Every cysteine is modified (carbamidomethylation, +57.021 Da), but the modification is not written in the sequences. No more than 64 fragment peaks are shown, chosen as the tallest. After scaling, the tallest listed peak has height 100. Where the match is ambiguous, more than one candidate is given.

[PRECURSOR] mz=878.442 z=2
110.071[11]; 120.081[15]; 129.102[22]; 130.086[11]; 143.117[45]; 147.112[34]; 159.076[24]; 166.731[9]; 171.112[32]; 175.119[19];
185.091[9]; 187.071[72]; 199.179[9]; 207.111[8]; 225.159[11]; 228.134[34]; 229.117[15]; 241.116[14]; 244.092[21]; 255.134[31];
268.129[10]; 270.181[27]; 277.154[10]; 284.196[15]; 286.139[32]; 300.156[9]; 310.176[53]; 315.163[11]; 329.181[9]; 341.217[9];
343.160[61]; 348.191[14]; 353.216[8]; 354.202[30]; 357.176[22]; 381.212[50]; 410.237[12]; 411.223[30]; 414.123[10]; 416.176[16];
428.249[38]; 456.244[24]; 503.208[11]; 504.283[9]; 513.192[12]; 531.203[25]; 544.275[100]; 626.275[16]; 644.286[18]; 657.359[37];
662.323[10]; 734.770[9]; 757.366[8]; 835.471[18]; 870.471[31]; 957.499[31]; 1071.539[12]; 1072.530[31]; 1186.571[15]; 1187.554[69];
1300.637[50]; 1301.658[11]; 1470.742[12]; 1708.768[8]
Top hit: GEVGLLDN(deam)SGGVIYAYK 99%
Modified residues: deamidation on N8; Chemical formula: C79H122N18O27; Calculated mass: 1754.8727 Da; Matched intensity: 65%; Precursor neutral mass: 1754.869 Da; Order not shown by the fragments: G1-E2, G10-V12
Identified fragments:
110.071[11] (unknown); 120.081[15] (unknown); 129.102[22] (y1-H2O+); 130.086[11] (y1-NH3+); 143.117[45] (int GL-CO); 147.112[34] (y1+); 159.076[24] (a2+); 166.731[9] (unknown); 171.112[32] (int GL); 175.119[19] (unknown);
185.091[9] (unknown); 187.071[72] (b2+); 199.179[9] (unknown); 207.111[8] (unknown); 225.159[11] (unknown); 228.134[34] (unknown); 229.117[15] (int EV); 241.116[14] (unknown); 244.092[21] (unknown); 255.134[31] (unknown);
268.129[10] (b3-H2O+); 270.181[27] (int VGL); 277.154[10] (int IY); 284.196[15] (int GLL); 286.139[32] (b3+); 300.156[9] (unknown); 310.176[53] (y2+); 315.163[11] (a4+); 329.181[9] (unknown); 341.217[9] (unknown);
343.160[61] (b4+); 348.191[14] (int IYA); 353.216[8] (unknown); 354.202[30] (unknown); 357.176[22] (unknown); 381.212[50] (y3+); 410.237[12] (unknown); 411.223[30] (unknown); 414.123[10] (unknown); 416.176[16] (unknown);
428.249[38] (a5+); 456.244[24] (b5+); 503.208[11] (unknown); 504.283[9] (unknown); 513.192[12] (unknown); 531.203[25] (unknown); 544.275[100] (y4+); 626.275[16] (unknown); 644.286[18] (unknown); 657.359[37] (y5+);
662.323[10] (unknown); 734.770[9] (unknown); 757.366[8] (unknown); 835.471[18] (unknown); 870.471[31] (y8+); 957.499[31] (y9+); 1071.539[12] (unknown); 1072.530[31] (y10+); 1186.571[15] (unknown); 1187.554[69] (y11+);
1300.637[50] (y12+); 1301.658[11] (unknown); 1470.742[12] (y14+); 1708.768[8] (unknown)

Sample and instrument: The sample was obtained from Homo sapiens. The sample: clinical group: histologically normal; time: adult; material: liver; extract: basic reversed-phase peptide fractionation; method: basic reversed-phase fractionation, LTQ Orbitrap Velos; fraction: 11. Proteolytic enzyme: trypsin. Fragmentation: HCD.